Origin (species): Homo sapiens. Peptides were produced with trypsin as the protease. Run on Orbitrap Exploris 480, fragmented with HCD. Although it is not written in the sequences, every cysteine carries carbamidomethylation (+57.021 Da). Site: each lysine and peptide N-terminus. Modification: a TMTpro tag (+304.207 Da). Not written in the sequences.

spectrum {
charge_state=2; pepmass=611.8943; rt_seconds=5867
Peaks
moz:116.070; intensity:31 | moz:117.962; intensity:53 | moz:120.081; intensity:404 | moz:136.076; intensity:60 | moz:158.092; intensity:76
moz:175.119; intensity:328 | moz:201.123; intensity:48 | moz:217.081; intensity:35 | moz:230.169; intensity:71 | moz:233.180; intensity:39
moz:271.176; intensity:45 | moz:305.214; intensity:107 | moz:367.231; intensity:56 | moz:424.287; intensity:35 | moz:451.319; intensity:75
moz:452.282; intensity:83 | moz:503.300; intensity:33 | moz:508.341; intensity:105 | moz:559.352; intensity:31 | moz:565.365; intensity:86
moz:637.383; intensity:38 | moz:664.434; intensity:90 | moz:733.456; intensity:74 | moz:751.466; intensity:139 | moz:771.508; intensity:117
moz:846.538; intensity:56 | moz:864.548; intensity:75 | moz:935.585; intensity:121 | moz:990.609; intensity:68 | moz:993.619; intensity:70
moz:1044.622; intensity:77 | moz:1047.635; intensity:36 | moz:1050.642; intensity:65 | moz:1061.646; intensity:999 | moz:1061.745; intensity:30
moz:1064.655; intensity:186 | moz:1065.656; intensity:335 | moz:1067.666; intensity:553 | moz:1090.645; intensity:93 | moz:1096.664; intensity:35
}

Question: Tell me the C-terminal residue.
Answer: R = arginine.

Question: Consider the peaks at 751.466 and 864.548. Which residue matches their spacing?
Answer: Difference 113.082, in line with leucine or isoleucine (L/I) (residue mass 113.084).

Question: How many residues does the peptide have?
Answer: Its length is 8 residues.

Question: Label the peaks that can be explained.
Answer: 175.119 [y1 +R]; 559.352 [y5]; 771.508 [y7 +LV]; 452.282 [b1 +F]; 565.365 [b2 +L]; 664.434 [b3 +V]; 751.466 [b4 +S]; 864.548 [b5 +L]; 935.585 [b6 +A]; 158.092 [y1-NH3]; 271.176 [y2-NH3]; 733.456 [b4-H2O]; 846.538 [b5-H2O]; 424.287 [a1]; 120.081 [imm F]; 305.214 [intact tag]

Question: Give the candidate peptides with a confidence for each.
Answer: FLVSLALR
Posterior probability: 99%

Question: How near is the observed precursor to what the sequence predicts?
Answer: Expected m/z 611.8958; deviation -2.4 ppm.

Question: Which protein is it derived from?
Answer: Apolipoprotein F (APOF, Q13790), residues 85 to 92.